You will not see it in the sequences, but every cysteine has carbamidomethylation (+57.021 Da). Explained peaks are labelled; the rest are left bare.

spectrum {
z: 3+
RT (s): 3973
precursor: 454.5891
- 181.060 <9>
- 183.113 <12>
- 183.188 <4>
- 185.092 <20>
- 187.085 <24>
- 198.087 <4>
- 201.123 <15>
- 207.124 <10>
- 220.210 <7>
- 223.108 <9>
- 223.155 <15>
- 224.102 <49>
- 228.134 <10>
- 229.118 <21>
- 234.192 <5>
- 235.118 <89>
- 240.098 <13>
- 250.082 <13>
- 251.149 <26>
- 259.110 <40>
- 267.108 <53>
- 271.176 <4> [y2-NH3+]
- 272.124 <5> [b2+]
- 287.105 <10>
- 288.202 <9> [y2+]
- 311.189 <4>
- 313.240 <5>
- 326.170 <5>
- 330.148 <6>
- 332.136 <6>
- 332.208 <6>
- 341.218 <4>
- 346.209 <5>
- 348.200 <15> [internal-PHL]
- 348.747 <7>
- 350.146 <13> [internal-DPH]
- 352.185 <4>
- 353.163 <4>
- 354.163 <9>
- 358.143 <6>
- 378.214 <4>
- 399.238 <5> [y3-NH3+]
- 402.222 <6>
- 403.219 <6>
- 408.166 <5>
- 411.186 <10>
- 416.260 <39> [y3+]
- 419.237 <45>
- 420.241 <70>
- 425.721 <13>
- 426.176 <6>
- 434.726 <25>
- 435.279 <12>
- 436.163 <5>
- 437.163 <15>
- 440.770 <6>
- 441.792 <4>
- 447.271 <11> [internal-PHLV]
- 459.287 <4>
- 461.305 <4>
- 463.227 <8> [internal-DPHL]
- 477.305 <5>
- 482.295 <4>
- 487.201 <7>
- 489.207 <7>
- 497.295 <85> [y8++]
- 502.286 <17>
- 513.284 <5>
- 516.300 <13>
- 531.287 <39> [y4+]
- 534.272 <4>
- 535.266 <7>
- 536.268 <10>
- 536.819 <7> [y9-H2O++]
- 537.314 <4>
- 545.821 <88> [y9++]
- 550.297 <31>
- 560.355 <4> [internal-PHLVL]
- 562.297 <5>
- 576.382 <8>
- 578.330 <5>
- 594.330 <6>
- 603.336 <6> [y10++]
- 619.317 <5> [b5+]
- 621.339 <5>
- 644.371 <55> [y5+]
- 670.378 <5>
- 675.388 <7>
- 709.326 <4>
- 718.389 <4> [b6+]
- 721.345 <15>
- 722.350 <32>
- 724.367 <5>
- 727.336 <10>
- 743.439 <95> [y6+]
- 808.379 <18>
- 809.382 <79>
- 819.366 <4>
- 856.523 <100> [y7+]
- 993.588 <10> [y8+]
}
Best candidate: [+43.0058]-LDPHLVLDQLR [near certain, 99%]
Mods: carbamylation on the N-terminus | Mass error: -0.6 ppm | Explained intensity: 36% | Order not fixed by the main ion series: L10-R11

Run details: The biological source of the sample is Homo sapiens. Experimental condition: strain: BT-474; material: cultured breast cancer cells; extract: full proteome, hydrophilic strong anion exchange fractionation; fraction: 10. Peptides were generated by digestion with trypsin. Which fragmentation method? HCD.